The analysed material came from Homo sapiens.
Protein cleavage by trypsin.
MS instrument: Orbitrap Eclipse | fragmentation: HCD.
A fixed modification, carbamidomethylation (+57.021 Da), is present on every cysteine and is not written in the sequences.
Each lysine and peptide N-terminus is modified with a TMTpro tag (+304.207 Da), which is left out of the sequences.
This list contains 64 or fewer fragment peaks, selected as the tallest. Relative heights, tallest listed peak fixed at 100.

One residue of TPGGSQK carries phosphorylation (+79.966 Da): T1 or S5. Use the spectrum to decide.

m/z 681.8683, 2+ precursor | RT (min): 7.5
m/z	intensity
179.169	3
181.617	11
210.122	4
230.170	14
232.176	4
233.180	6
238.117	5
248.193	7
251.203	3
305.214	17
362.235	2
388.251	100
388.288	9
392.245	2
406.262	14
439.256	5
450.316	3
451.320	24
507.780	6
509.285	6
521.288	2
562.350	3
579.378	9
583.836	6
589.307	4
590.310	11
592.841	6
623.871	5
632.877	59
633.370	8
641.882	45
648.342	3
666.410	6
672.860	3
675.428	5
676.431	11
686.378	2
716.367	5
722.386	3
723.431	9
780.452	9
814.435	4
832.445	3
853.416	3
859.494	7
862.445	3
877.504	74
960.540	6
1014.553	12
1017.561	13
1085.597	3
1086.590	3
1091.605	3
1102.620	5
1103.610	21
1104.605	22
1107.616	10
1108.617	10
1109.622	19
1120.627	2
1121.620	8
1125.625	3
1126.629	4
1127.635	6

Site = T1; peptide = T[Phospho]PGGSQK. y4 at 723.431, y5 at 780.452 and y6 at 877.504 can be matched with the modification on T1, but not with it on S5.

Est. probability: 99%
Ion assignments: [(877.50, "y6"), (632.88, "precursor-H3PO4++"), (451.32, "y1"), (305.21, "cleaved tag"), (780.45, "y5"), (579.38, "y2"), (723.43, "y4"), (859.49, "y6-H2O"), (666.41, "y3"), (439.26, "y6++"), (814.44, "b6-H3PO4"), (672.86, "precursor-H2O++"), (562.35, "y2-NH3"), (686.38, "b5-H3PO4")]